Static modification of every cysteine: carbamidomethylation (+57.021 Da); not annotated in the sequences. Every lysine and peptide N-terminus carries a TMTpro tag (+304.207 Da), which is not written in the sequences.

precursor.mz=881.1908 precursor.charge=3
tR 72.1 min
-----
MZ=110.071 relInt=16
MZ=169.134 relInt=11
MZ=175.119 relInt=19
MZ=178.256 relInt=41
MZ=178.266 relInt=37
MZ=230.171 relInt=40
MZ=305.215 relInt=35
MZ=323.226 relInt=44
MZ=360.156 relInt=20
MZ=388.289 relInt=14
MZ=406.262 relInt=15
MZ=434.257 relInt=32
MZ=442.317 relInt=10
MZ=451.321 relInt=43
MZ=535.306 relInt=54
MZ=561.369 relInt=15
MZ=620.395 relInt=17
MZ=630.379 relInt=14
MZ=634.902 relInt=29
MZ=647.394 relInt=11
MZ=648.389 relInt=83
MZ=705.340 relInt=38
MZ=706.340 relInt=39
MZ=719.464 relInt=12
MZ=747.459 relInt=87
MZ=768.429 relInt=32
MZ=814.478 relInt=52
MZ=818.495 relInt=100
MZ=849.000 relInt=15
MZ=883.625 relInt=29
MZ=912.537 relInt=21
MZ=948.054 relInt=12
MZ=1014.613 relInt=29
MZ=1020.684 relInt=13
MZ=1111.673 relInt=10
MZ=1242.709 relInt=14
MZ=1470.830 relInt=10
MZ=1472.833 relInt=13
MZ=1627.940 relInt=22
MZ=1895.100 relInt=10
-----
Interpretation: ETIVAPVPFDFTHKK
Confidence in the match: 99%
Other candidates: none
Modifications: only the fixed ones
Chemical formula: C106[13C]21H200N22[15N]6O31
Monoisotopic mass: 2640.5461 Da
Protein match: Elongation factor G, mitochondrial (Gfm1, Q8K0D5)
Location: 527-541
Protein's organism: Mus musculus
Observed mass: 2640.551 Da
Residues the ladder does not order: P6-V7, F9-D10
Peaks accounted for: 451.32 = y1 | 883.63 = y2 | 442.32 = y2 2+ | 1020.68 = y3 | 561.37 = y4 2+ | 634.90 = y5 2+ | 1627.94 = y8 | 814.48 = y8 2+ | 912.54 = y10 2+ | 1895.10 = y11 | 948.05 = y11 2+ | 434.26 = b1 | 535.31 = b2 | 648.39 = b3 | 747.46 = b4 | 818.50 = b5 | 1014.61 = b7 | 1111.67 = b8 | 630.38 = b3-H2O | 406.26 = a1 | 620.40 = a3 | 719.46 = a4 | 360.16 = internal PFD | 110.07 = imm(H) | 305.22 = whole tag

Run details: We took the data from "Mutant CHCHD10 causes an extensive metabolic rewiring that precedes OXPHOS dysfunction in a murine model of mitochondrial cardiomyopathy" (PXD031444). The specimen is from Mus musculus. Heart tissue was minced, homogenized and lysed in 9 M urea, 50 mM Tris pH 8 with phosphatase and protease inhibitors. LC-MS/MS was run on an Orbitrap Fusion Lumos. Sample conditions: material: heart. Digestion enzyme: trypsin. Precursors were fragmented using HCD; instrument: Orbitrap Fusion Lumos.